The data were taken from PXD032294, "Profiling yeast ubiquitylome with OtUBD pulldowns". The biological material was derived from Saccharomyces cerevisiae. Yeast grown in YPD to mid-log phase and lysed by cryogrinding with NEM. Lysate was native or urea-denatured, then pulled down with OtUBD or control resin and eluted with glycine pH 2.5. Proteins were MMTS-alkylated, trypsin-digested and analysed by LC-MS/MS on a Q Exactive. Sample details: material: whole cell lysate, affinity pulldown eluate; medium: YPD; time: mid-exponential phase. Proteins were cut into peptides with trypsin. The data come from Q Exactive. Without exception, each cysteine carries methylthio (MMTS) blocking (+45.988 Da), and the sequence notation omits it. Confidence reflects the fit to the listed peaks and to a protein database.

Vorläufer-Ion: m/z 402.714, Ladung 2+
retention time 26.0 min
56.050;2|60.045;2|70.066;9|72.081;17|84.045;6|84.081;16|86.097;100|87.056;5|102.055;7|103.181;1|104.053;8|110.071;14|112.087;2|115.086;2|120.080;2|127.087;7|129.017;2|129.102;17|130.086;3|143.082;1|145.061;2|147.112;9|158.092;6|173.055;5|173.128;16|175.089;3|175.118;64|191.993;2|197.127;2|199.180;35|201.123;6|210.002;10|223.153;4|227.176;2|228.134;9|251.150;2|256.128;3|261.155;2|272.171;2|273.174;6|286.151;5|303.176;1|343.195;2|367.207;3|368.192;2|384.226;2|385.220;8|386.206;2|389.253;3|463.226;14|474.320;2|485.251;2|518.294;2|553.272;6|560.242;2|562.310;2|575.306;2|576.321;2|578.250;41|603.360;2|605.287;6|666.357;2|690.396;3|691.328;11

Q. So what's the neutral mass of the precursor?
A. 803.413 Da, which is the difference m/z − 1.00728 multiplied by 2.

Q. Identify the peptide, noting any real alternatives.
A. LIDSNSR
Match probability: 85%

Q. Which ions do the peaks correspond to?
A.
- y1, 175.12
- y4, 463.23
- y5, 578.25
- y6, 691.33
- b2, 227.18
- y1-17, 158.09
- y5-18, 560.24
- a2, 199.18
- S immonium, 60.05
- L/I immonium, 86.10
- N immonium, 87.06
- R-17 immonium, 112.09

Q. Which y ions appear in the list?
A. y1, y4, y5 and y6.

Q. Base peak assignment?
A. m/z 86.097 is L/I immonium: the immonium ion of leucine or isoleucine.